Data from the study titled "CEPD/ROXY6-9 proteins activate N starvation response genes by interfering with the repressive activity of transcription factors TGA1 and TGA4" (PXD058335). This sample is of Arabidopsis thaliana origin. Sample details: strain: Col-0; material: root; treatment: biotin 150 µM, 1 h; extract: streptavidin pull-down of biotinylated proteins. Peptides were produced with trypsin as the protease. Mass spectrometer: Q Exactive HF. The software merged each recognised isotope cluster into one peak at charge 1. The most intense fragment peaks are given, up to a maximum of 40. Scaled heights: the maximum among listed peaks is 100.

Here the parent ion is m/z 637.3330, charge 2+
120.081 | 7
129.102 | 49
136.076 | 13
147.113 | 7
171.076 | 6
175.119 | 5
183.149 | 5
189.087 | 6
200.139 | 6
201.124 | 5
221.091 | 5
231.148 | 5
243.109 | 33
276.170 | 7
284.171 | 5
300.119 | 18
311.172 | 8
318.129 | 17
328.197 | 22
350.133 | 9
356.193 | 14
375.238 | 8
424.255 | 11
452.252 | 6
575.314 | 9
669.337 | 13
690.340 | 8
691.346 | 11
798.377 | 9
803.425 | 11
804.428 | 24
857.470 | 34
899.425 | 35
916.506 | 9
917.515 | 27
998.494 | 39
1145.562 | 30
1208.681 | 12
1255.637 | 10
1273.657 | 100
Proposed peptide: KFVTEYFSPR
Confidence: confident, 99%
Modifications: none | Formula: C61H88N14O16 | Precursor mass error: +0.9 ppm | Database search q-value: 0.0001 | Measured neutral mass: 1272.651 Da
Fragment ions: 1273.657 p; 998.494 y(8); 899.425 y(7); 1145.562 y(9); 136.076 Imm-Y; 669.337 y(5); 798.377 y(6); 375.238 b(3); 120.081 Imm-F; 276.170 b(2); 175.119 y(1)